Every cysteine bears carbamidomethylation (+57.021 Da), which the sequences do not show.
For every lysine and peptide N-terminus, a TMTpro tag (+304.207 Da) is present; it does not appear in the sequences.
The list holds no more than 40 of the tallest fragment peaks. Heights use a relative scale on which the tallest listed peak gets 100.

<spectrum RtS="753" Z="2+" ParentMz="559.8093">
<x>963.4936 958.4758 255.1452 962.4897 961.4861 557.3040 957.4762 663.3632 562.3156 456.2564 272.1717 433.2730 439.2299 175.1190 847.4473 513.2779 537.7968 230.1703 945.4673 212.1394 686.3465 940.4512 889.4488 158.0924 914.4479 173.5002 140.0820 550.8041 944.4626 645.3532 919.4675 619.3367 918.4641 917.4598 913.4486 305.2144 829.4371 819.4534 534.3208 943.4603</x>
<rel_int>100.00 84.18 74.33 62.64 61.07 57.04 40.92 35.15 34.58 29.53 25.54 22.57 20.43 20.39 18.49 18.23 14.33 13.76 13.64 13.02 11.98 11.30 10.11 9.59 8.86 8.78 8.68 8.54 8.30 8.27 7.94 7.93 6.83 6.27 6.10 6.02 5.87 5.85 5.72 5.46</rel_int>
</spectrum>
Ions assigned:
ion	m/z
y1 +R	175.1190
y2 +P	272.1717
y4 +PS	456.2564
y5 +T	557.3040
y6 +E	686.3465
b1 +Q	433.2730
b2 +E	562.3156
b3 +T	663.3632
b5 +PS	847.4473
y1-NH3	158.0924
y2-NH3	255.1452
y4-NH3	439.2299
b3-H2O	645.3532
b5-H2O	829.4371
a2	534.3208
a5	819.4534
p-H2O²⁺	550.8041
tag ion	305.2144
Best hit: QETPSPR (very high, 98%)
Calculated mass: 1117.6052 Da; Precursor error: -1.1 ppm; Matched intensity: 44%; Cleavages seen: 5 of 6; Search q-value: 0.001; Protein: Similar to RalBP1 associated Eps domain containing protein 2 (RalBP1-interacting protein 2) (Predicted) (Reps2, A6K2P2); Protein positions: 170-176; Species: Rattus norvegicus; Residues the ladder does not order: P4-S5

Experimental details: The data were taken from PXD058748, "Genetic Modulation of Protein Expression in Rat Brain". The sample derives from Rattus norvegicus. Sample conditions: material: whole brain. Enzyme: trypsin. Acquired on Orbitrap Fusion with HCD.